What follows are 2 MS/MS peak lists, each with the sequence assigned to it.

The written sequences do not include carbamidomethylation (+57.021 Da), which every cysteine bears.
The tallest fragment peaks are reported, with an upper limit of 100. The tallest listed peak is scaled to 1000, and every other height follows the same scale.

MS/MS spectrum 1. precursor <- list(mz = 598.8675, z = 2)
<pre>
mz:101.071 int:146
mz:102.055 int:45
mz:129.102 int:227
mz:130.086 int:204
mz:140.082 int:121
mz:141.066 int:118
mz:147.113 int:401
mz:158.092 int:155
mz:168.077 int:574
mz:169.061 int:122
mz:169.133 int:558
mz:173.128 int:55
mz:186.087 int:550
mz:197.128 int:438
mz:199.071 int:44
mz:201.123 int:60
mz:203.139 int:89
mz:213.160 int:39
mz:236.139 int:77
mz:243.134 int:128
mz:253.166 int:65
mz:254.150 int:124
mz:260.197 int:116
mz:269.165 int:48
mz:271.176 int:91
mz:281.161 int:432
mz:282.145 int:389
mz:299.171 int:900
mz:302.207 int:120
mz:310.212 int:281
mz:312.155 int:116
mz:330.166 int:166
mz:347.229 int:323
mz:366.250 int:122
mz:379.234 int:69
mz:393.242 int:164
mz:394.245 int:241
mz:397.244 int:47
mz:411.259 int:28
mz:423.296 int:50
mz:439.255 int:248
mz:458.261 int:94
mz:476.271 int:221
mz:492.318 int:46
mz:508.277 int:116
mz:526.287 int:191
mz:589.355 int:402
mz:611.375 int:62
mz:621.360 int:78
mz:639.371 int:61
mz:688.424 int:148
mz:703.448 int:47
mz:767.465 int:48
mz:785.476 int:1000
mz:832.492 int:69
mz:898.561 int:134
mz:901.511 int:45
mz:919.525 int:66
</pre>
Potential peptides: {"QGLLPVLESLK": "99%"}
Formula: C55H97N13O16
Precursor neutral mass: 1195.720 Da
Peak assignments: 147.113 y1; 260.197 y2; 347.229 y3; 476.271 y4; 589.355 y5; 688.424 y6; 785.476 y7; 393.242 y7^2; 898.561 y8; 186.087 b2; 299.171 b3; 129.102 y1-H2O; 130.086 y1-NH3; 458.261 y4-H2O; 767.465 y7-H2O; 168.077 b2-H2O; 169.061 b2-NH3; 281.161 b3-H2O; 282.145 b3-NH3; 394.245 b4-H2O; 703.448 b7-H2O; 832.492 b8-H2O; 919.525 b9-H2O; 101.071 a1; 158.092 a2; 271.176 a3; 169.133 internal PV-CO; 173.128 internal SL-CO; 197.128 internal PV; 201.123 internal SL; 213.160 internal VL; 243.134 internal LE; 310.212 internal LPV; 312.155 internal LES-H2O; 330.166 internal LES; 423.296 internal LLPV; 439.255 internal PVLE; 526.287 internal PVLES; 639.371 internal PVLESL; 102.055 E immonium

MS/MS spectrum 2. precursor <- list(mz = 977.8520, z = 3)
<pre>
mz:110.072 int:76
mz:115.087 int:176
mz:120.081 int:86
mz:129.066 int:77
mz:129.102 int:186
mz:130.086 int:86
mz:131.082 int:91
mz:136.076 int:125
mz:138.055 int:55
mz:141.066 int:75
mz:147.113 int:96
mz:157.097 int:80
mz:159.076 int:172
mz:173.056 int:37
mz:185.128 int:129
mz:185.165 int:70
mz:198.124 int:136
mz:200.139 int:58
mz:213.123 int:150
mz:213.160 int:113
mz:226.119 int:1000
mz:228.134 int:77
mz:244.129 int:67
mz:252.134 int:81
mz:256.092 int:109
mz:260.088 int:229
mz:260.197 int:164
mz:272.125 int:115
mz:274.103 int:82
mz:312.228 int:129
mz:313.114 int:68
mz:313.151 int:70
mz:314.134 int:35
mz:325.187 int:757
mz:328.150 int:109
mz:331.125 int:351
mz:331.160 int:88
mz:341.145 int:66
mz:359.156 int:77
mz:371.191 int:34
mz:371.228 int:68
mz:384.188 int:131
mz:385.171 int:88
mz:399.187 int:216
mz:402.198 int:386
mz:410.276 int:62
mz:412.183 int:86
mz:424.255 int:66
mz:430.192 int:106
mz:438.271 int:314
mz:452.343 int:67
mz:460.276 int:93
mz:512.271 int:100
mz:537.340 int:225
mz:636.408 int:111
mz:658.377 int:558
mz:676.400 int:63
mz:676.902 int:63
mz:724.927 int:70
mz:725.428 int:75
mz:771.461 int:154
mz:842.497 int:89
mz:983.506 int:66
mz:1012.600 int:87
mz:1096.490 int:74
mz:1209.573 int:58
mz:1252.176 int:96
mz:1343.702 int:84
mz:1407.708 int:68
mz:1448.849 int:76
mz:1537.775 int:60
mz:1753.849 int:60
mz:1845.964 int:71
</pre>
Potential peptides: {"ASDGVPQVIVVLTDGHSEDGLALPTAELK": "99%"}
Formula: C128H211N33O45
Precursor neutral mass: 2930.534 Da
Peak assignments: 147.113 y1; 260.197 y2; 460.276 y4; 658.377 y6; 771.461 y7; 842.497 y8; 1012.600 y10; 1343.702 y13; 1537.775 y15; 1753.849 y17; 983.506 y19^2; 159.076 b2; 274.103 b3; 331.125 b4; 430.192 b5; 129.102 y1-H2O; 130.086 y1-NH3; 371.228 y3-H2O; 141.066 b2-H2O; 256.092 b3-H2O; 313.114 b4-H2O; 412.183 b5-H2O; 131.082 a2; 402.198 a5; 260.088 internal SDG; 272.125 internal DGV; 312.228 internal VIV; 325.187 internal VPQ; 359.156 internal SDGV; 399.187 internal PTAE; 424.255 internal VPQV; 438.271 internal PQVI; 512.271 internal PTAEL; 537.340 internal PQVIV; 636.408 internal PQVIVV; 110.072 H immonium

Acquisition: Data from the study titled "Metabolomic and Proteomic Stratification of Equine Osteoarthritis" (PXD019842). The sample originates from Equus caballus. The enzyme used for digestion was trypsin. Data acquired on Q Exactive.